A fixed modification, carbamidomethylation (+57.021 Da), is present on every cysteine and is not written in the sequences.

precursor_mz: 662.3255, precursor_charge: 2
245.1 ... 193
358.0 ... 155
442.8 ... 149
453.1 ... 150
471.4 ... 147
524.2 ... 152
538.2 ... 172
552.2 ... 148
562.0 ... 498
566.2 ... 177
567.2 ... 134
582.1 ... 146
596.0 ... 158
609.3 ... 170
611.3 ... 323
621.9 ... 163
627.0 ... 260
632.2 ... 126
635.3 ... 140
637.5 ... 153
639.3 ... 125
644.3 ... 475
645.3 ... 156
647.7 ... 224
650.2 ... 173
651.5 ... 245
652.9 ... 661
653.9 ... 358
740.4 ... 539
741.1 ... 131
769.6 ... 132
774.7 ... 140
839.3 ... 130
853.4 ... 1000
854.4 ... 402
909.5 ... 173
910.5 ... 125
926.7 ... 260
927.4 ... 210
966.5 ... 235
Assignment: EDLIIESYDAR
How sure: 99%
Could also be: n/a
Formula: C57H90N14O22
Monoisotopic mass: 1322.6354 Da
Intensity explained: 38%
Cleavages seen: 6 of 10
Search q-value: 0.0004
Observed mass: 1322.636 Da
Residues the ladder does not order: E1-D2, Y8-R11
Ions assigned:
b2: 245.1
b4: 471.4
y4: 524.2
y5: 611.3
p-H2O 2+: 652.9
y6: 740.4
y7: 853.4
y7 iso1: 854.4
y8: 966.5

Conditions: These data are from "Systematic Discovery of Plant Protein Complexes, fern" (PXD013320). The specimen is from Ceratopteris richardii. The sample: run type: fraction series; material: frond extract; extract: native extract, size exclusion chromatography. The sample was digested using trypsin. The mass spectrometer was Orbitrap Fusion. Fragment tolerance: 0.5 m/z.